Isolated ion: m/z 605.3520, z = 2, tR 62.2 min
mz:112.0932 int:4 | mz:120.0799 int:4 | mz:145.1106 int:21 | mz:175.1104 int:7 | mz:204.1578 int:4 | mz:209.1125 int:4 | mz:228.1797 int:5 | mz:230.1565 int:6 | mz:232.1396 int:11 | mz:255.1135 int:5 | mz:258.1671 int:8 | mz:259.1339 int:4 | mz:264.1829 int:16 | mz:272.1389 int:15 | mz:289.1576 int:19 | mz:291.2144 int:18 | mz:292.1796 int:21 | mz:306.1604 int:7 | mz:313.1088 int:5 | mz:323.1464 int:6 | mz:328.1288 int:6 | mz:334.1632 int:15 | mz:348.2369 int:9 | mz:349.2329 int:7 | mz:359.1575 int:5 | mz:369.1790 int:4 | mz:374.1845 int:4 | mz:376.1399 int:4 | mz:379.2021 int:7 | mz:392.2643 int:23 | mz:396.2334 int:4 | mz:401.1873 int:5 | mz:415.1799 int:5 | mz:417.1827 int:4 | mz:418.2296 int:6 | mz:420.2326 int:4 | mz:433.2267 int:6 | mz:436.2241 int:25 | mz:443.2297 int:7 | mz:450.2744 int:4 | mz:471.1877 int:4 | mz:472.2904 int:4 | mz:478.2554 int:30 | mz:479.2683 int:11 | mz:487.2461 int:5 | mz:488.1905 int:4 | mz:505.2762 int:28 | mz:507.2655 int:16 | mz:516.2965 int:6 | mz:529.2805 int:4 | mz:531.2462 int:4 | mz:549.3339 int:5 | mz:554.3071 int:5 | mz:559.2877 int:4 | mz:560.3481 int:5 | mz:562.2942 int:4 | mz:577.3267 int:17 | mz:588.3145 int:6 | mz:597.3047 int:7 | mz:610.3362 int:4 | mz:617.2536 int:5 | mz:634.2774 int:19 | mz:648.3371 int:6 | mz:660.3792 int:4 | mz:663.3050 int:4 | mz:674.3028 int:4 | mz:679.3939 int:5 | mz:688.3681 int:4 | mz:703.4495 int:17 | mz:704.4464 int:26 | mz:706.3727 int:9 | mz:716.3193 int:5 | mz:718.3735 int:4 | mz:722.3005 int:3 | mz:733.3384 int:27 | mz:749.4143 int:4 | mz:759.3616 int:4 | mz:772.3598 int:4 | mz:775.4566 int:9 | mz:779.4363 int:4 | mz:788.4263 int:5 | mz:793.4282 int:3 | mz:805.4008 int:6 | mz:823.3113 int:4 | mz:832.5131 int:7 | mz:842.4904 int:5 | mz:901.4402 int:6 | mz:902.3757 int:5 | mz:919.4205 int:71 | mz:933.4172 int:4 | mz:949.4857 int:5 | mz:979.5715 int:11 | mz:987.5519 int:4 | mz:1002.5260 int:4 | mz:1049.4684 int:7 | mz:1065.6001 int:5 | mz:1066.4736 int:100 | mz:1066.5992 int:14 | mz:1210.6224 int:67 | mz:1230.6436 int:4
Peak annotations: y1 +K[iTRAQ4plex] at 291.2144 | y2 +T at 392.2643 | y5 +PTI at 703.4495 | b1 +[iTRAQ4plex]-S at 232.1396 | b3 +FG at 436.2241 | b4 +A at 507.2655 | a4 at 479.2683 | immonium F at 120.0799 | intact tag at 145.1106
Proposed sequence: [iTRAQ4plex]-SFGAPTITK[iTRAQ4plex]
Posterior probability: 0.90
Competing matches: none
Modified residues: an iTRAQ 4-plex tag on the N-terminus and an iTRAQ 4-plex tag on K9
Intensity explained: 14%
Bond coverage: 5 of 8
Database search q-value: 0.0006
Measured neutral mass: 1208.689 Da

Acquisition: Species sampled: Acidithiobacillus ferrooxidans ATCC 53993. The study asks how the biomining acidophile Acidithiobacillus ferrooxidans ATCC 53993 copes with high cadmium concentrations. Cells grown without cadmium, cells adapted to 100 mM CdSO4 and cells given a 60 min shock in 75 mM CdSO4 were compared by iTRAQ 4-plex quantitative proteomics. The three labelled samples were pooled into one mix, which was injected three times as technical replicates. Sample conditions: strain: ATCC 53993; material: cells; itraq mix: control (114), adapted to 100 mM CdSO4 (115), 60 min shock in 75 mM CdSO4 (116). The peptides result from digestion with trypsin. Spectrometer: TripleTOF 5600.